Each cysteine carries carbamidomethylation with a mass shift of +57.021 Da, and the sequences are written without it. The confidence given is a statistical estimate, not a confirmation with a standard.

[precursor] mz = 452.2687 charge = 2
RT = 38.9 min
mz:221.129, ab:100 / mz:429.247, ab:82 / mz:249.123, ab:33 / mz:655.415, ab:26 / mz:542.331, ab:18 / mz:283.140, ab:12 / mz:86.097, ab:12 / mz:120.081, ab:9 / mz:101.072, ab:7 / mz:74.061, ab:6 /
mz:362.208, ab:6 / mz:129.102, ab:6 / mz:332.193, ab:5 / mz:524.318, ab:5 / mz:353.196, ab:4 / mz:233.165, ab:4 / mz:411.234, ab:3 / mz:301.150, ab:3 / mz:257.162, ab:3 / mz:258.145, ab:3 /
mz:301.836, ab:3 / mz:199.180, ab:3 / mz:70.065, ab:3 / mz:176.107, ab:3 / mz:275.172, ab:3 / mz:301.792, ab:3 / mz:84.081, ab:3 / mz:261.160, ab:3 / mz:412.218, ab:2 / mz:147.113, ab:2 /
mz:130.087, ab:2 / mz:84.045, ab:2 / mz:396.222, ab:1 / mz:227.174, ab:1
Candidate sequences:
- TFILPGQK (high, 99%)
PTMs: none; Chemical formula: C43H70N10O11; Organism: Sordaria macrospora; Precursor neutral mass: 902.523 Da
Peak labels: {"147.113": "y1", "275.172": "y2", "332.193": "y3", "429.247": "y4", "542.331": "y5", "655.415": "y6", "249.123": "b2", "362.208": "b3", "129.102": "y1-H2O", "130.087": "y1-NH3", "257.162": "y2-H2O", "258.145": "y2-NH3", "411.234": "y4-H2O", "412.218": "y4-NH3", "74.061": "a1", "221.129": "a2", "199.180": "int(IL-CO)", "227.174": "int(IL)", "233.165": "int(FI-CO)", "261.160": "int(FI)", "283.140": "int(PGQ)", "396.222": "int(LPGQ)", "70.065": "immonium P", "84.045": "immonium Q-NH3", "84.081": "immonium K-NH3", "86.097": "immonium L/I", "101.072": "immonium Q", "120.081": "immonium F"}

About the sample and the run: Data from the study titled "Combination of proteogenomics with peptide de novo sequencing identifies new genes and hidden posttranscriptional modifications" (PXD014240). The sample was sourced from Sordaria macrospora. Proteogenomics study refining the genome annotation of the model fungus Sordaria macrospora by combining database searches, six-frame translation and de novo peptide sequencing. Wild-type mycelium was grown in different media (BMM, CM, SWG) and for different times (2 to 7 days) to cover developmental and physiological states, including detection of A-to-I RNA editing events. Sample conditions: strain: R19027 (wild type); genotype: wild type; genome: PRJNA391581; material: mycelium; time: 7 days; medium: BMM liquid medium; method: trypsin digestion, pH 8. Protease used: trypsin.